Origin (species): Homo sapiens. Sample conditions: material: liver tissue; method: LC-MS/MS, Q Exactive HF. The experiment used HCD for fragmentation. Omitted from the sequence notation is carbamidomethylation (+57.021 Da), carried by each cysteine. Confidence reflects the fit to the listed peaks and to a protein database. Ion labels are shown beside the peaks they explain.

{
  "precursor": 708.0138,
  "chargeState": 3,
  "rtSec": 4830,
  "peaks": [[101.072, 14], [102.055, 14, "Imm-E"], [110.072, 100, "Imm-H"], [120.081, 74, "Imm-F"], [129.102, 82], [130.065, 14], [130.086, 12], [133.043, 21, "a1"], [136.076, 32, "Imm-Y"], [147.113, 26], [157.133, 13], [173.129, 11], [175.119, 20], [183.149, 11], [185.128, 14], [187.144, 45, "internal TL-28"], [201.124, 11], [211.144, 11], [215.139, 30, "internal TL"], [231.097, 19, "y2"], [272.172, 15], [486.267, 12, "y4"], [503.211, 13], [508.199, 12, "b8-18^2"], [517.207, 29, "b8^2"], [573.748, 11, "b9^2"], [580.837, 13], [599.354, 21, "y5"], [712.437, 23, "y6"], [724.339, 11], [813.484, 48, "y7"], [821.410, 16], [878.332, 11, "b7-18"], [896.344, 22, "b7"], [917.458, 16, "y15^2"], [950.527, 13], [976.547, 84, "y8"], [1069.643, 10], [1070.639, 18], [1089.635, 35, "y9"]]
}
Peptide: CKDDEFTHLYTLIVRPD, 98%
PTMs: only the fixed ones | Molecular formula: C94H144N24O30S | Calculated monoisotopic mass: 2121.0201 Da | Bond coverage: 9 of 16 | Organism: Homo sapiens